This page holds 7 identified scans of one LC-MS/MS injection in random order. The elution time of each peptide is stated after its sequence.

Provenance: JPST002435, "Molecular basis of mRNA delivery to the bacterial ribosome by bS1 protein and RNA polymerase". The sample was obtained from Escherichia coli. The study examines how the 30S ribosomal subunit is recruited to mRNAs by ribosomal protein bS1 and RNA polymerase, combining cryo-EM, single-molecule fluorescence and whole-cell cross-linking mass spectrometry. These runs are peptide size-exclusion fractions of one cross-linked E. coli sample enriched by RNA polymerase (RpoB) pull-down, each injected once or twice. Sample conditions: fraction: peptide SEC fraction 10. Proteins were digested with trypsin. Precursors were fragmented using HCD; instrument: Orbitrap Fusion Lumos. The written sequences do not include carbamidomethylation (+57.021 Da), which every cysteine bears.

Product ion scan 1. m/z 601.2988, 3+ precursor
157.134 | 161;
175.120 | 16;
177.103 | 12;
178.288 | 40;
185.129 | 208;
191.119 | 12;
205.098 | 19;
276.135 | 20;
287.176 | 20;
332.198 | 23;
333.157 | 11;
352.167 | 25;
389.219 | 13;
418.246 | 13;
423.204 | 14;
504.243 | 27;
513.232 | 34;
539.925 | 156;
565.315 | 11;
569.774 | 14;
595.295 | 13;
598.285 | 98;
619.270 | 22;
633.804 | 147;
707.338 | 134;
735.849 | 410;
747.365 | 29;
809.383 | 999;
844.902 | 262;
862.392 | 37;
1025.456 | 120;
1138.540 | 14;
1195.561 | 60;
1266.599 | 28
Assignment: LAFGFAGIYDKDEAER
Reliability: confident, 99%
Peaks accounted for: a2 157.134, y1 175.120, FG-CO internal 177.103, b2 185.129, FG internal 205.098, AFG internal 276.135, b3 332.198, GFAG internal 333.157, FGF internal 352.167, b4 389.219, AFGF internal 423.204, y4 504.243, y8^2 513.232, y14^3 539.925, y9^2 569.774, prec-H2O^3 595.295, y10^2 598.285, y5 619.270, y11^2 633.804, y12^2 707.338, y13^2 735.849, y6 747.365, y14^2 809.383, y15^2 844.902, y7 862.392, y8 1025.456, y9 1138.540, y10 1195.561, y11 1266.599
tR = 70.6 min

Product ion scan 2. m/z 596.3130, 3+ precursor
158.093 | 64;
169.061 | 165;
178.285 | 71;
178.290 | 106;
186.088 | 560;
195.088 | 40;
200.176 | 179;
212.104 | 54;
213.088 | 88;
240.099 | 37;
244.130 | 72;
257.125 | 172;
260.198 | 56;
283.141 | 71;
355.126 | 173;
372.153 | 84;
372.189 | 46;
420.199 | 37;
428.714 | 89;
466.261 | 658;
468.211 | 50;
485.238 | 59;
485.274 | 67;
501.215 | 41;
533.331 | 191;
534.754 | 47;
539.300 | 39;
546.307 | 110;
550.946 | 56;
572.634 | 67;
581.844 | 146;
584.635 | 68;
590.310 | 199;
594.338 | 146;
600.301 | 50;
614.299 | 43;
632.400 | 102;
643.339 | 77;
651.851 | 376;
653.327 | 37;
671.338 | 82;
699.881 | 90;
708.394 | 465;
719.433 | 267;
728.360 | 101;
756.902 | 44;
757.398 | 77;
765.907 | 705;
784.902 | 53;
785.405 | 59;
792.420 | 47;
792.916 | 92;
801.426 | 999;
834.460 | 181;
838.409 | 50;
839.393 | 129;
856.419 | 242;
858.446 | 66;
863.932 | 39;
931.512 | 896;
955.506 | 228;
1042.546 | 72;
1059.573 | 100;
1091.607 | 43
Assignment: ANADLDKQPDSVSSVLK
Reliability: confident, 99%
Peaks accounted for: a2 158.093, b2-NH3 169.061, b2 186.088, PD internal 213.088, b3-NH3 240.099, DK internal 244.130, b3 257.125, y2 260.198, b4-NH3 355.126, b4 372.153, DKQ internal 372.189, b8-NH3^2 420.199, b8^2 428.714, y9^2 466.261, b5-NH3 468.211, b5 485.238, LDKQ internal 485.274, y5 533.331, b10^2 534.754, y16^3 572.634, prec-H2O^3 590.310, y11^2 594.338, y6 632.400, y12-NH3^2 643.339, y12^2 651.851, y13-NH3^2 699.881, y13^2 708.394, y7 719.433, b7 728.360, y14-H2O^2 756.902, y14-NH3^2 757.398, y14^2 765.907, y15-H2O^2 792.420, y15-NH3^2 792.916, y15^2 801.426, y8 834.460, b8-H2O 838.409, b8-NH3 839.393, b8 856.419, y16^2 858.446, y9 931.512, y10-NH3 1042.546, y10 1059.573
tR = 48.0 min

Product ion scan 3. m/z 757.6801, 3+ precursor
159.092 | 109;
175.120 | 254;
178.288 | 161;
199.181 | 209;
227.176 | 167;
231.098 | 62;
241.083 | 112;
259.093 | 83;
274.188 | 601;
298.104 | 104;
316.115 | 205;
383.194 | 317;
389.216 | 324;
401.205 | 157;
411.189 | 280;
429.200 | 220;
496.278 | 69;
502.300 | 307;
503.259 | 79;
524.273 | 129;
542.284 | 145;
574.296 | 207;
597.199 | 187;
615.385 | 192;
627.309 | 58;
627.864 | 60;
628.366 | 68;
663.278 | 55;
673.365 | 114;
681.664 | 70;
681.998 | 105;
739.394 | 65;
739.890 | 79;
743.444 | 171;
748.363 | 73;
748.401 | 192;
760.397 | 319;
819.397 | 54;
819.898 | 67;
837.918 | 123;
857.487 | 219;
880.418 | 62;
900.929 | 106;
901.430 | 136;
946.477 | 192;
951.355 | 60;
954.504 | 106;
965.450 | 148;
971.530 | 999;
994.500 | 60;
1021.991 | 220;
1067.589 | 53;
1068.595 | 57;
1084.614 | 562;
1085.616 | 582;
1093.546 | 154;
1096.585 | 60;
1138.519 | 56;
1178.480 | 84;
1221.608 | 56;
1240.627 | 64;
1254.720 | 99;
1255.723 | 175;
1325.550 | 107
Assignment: NDYGM[+15.9949]PEQVQFWSVADNVR
Reliability: fairly confident, 95%
Peaks accounted for: immonium W 159.092, y1 175.120, y2 274.188, y4 503.259, y5 574.296, b5 597.199, y6 673.365, y7 760.397, y14^2 837.918, y8 946.477, b8 951.355, y9 1093.546, b10 1178.480, y10 1221.608, b11 1325.550
tR = 82.7 min

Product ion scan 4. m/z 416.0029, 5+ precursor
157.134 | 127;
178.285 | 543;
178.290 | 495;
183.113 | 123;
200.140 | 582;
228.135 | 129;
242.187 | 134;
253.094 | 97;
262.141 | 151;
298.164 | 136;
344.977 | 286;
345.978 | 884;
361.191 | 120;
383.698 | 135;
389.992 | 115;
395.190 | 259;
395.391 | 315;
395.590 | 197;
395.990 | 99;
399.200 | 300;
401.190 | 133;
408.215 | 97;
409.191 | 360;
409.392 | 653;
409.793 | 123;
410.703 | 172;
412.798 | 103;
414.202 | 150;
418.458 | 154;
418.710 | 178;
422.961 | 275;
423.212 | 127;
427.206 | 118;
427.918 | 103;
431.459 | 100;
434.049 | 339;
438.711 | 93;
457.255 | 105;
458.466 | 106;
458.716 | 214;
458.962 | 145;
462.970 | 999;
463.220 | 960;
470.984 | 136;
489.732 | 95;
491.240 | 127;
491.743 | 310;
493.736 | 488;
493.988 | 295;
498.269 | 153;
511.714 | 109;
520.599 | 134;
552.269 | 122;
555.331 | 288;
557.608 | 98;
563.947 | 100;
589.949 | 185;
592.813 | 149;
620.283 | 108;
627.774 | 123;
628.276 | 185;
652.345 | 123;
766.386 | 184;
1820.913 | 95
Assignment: NICECSKPHIANGPVHDK
Reliability: confident, 99%
Peaks accounted for: a2 200.140, b2 228.135, y2 262.141, y5^2 298.164, y7^2 383.698, y3 399.200, y8-NH3^2 410.703, y4 498.269, y14^3 520.599, y11^2 592.813, b10^2 620.283, y6 652.345, y7 766.386
tR = 24.8 min

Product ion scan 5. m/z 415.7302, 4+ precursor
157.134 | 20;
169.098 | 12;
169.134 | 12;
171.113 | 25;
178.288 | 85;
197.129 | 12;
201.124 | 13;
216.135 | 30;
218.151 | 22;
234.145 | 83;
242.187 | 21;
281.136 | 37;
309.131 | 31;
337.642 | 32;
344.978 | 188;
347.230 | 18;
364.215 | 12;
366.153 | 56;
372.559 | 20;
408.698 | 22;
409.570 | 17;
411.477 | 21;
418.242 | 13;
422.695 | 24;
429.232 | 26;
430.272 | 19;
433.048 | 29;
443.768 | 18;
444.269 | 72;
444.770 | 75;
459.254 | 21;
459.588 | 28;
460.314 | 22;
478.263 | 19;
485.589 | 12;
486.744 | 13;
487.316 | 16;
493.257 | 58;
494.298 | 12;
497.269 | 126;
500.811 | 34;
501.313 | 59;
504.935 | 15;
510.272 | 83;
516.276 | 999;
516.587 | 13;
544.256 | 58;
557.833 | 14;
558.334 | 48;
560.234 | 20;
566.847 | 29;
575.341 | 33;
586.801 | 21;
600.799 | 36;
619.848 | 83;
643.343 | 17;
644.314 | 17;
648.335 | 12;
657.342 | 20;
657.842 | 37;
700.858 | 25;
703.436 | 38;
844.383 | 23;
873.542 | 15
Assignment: LGGGHGGHNGLKDIISK
Reliability: confident, 99%
Peaks accounted for: b2 171.113, IS internal 201.124, y2-H2O 216.135, y2 234.145, LK internal 242.187, GHN internal 309.131, y3 347.230, GGHN internal 366.153, prec-NH3^4 411.477, b10^2 422.695, y13^3 459.254, y13^3 13C 459.588, y4 460.314, y14^3 478.263, y9^2 494.298, y15^3 497.269, y16^3 516.276, y5 575.341, b13^2 600.799, y12^2 619.848, b14-H2O^2 648.335, b14^2 657.342, y6 703.436, b10 844.383, y8 873.542
tR = 29.3 min

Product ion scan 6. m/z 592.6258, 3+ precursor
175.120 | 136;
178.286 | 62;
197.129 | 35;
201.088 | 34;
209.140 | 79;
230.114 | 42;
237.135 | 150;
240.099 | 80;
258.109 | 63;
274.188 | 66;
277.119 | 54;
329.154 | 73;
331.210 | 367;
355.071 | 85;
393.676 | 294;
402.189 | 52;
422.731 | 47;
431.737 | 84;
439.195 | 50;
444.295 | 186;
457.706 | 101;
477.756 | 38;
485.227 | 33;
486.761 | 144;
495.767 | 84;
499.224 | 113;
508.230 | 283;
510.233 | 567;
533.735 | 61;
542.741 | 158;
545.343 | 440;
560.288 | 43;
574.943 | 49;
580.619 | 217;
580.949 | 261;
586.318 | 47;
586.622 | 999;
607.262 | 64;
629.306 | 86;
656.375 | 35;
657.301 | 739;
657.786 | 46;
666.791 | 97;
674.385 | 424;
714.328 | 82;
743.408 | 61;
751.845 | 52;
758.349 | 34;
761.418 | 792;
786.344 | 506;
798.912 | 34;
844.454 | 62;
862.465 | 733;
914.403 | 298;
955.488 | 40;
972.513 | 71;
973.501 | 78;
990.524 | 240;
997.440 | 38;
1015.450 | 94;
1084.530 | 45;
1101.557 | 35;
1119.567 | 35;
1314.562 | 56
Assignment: HVSDAFEQTSETIGVR
Reliability: confident, 99%
Peaks accounted for: y1 175.120, a2 209.140, QT internal 230.114, b2 237.135, EQ-H2O internal 240.099, EQ internal 258.109, y2 274.188, FE internal 277.119, b6^2 329.154, y3 331.210, b7^2 393.676, y8-H2O^2 422.731, y8^2 431.737, b4 439.195, y4 444.295, b8^2 457.706, y9-H2O^2 486.761, y9^2 495.767, b9-H2O^2 499.224, b9^2 508.230, b5 510.233, b10-H2O^2 542.741, y5 545.343, y10^2 560.288, prec-H2O^3 586.622, b11-H2O^2 607.262, a6 629.306, y6-H2O 656.375, b6 657.301, b12-H2O^2 657.786, b12^2 666.791, y6 674.385, b13-H2O^2 714.328, y7-H2O 743.408, b14^2 751.845, a7 758.349, y7 761.418, b7 786.344, y8-H2O 844.454, y8 862.465, b8 914.403, y9-H2O 972.513, y9-NH3 973.501, y9 990.524, b9-H2O 997.440, b9 1015.450, y10-H2O 1101.557, y10 1119.567, b12-H2O 1314.562
tR = 52.4 min

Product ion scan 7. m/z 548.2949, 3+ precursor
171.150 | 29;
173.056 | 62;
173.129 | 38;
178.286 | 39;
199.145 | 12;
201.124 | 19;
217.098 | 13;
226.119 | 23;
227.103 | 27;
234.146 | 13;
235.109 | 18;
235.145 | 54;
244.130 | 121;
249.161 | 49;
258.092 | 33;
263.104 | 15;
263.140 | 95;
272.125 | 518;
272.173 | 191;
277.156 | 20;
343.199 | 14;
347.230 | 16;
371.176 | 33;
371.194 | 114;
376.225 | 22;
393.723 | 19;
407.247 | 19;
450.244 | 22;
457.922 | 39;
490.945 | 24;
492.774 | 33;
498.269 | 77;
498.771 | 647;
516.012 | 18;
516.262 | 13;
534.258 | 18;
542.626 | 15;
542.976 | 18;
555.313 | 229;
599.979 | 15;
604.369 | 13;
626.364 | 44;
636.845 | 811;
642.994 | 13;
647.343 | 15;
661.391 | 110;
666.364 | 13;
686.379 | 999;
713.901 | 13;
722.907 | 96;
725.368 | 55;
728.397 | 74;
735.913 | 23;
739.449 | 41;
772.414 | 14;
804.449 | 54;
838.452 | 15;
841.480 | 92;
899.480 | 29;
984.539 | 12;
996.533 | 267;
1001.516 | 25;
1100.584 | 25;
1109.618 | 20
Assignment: DGVVYLPCIKPEPR
Reliability: confident, 99%
Peaks accounted for: VV-CO internal 171.150, b2 173.056, VV internal 199.145, PE internal 227.103, VY-CO internal 235.145, a3 244.130, YL-CO internal 249.161, PC internal 258.092, VY internal 263.140, b3 272.125, y2 272.173, YL internal 277.156, a4 343.199, LPC internal 371.176, b4 371.194, VYL internal 376.225, y7^2 450.244, y11^3 457.922, y12^3 490.945, y4 498.269, y8^2 498.771, b5 534.258, y9^2 555.313, y5 626.364, y10^2 636.845, b6 647.343, y11^2 686.379, PCIKPE internal 725.368, y12^2 735.913, y6 739.449, y7 899.480, y8 996.533, y9 1109.618
tR = 65.3 min